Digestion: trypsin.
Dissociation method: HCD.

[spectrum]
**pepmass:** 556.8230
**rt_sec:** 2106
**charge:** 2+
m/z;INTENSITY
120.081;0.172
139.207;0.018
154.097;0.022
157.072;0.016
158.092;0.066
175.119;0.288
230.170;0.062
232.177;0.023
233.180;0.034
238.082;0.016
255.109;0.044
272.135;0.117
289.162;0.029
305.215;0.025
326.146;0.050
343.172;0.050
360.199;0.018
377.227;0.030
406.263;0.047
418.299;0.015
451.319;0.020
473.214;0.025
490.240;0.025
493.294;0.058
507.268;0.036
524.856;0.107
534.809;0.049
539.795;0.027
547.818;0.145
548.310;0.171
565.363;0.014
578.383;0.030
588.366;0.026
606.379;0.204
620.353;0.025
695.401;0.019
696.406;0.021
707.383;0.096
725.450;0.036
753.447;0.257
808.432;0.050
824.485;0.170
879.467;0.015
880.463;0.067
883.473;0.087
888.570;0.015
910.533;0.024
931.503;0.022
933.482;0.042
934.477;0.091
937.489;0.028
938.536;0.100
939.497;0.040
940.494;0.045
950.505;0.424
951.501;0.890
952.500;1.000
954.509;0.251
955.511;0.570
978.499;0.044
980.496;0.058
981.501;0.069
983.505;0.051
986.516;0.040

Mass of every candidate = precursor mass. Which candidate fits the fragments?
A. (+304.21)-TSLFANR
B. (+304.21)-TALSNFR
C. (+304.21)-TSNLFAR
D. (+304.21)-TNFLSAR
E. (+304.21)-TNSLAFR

(+304.21)-TSLFANR (A). How many b and y ions match? 12 for A, 4 for B, 6 for C, 4 for D and 4 for E.

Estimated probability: 0.99
Ions assigned: 175.119 [y1], 753.447 [b4], 606.379 [b3], 120.081 [Imm-F], 548.310 [parent-NH3++], 824.485 [b5], 547.818 [parent-H2O++], 272.135 [y2-NH3], 938.536 [b6], 707.383 [y6], 158.092 [y1-NH3], 493.294 [b2], 343.172 [y3-NH3], 406.263 [b1], 507.268 [y4], 725.450 [a4], 578.383 [a3], 289.162 [y2], 588.366 [b3-H2O], 620.353 [y5], 305.215 [intact tag], 490.240 [y4-NH3], 910.533 [a6], 360.199 [y3]